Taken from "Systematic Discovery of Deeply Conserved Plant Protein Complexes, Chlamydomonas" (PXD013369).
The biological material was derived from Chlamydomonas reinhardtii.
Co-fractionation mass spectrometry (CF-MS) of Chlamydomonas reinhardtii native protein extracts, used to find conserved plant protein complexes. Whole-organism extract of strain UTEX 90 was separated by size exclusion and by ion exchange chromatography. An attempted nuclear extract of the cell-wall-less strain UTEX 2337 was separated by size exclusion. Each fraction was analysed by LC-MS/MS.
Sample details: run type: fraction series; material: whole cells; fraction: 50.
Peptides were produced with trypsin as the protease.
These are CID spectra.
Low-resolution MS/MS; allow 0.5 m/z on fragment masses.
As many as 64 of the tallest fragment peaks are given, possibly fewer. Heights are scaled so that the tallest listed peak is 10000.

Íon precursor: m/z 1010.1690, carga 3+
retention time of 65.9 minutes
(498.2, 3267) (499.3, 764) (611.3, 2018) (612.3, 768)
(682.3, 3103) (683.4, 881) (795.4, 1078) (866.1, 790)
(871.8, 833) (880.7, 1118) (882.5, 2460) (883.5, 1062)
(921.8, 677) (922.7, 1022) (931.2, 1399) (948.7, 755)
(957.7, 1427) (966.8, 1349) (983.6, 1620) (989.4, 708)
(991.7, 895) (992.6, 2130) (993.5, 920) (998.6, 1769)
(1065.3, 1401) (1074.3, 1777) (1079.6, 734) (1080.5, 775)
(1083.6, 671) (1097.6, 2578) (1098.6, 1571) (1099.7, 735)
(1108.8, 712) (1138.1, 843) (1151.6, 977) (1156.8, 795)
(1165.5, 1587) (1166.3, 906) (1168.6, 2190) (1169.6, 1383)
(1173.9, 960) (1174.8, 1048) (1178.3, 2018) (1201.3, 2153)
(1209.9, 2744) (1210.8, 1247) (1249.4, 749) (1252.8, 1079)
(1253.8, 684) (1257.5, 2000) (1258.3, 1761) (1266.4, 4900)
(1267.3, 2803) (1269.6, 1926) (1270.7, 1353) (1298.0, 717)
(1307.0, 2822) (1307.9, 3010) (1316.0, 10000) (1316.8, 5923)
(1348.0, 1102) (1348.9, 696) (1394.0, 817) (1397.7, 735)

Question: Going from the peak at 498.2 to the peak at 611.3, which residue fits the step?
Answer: Gap 113.1: leucine or isoleucine (L/I), residue mass 113.1.

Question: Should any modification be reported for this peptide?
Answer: The answer is yes: oxidation on M8 and carbamidomethylation on C26.

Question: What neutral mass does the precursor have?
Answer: 3027.485 Da [(m/z − 1.00728) × 3].

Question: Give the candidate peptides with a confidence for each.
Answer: ELGVPIIM(ox)HDYLTGGFTANTSLAIYC(cam)R 99%

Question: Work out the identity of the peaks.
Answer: y3 = 498.2 | y3 iso1 = 499.3 | y4 = 611.3 | y4 iso1 = 612.3 | y5 = 682.3 | y5 iso1 = 683.4 | y6 = 795.4 | b16++ = 880.7 | y7 = 882.5 | y7 iso1 = 883.5 | b17++ = 931.2 | b18-H2O++ = 957.7 | b18++ = 966.8 | y8 = 983.6 | b20++ = 1074.3 | y9-H2O = 1079.6 | y9 = 1097.6 | y9 iso1 = 1098.6 | b21-H2O++ = 1108.8 | y10 = 1168.6 | y10 iso1 = 1169.6 | b23++ = 1209.9 | b24++ = 1266.4 | y11 = 1269.6 | y11 iso1 = 1270.7 | y23++ = 1316.0 | b25++ = 1348.0 | y25++ = 1394.0 | b12 = 1397.7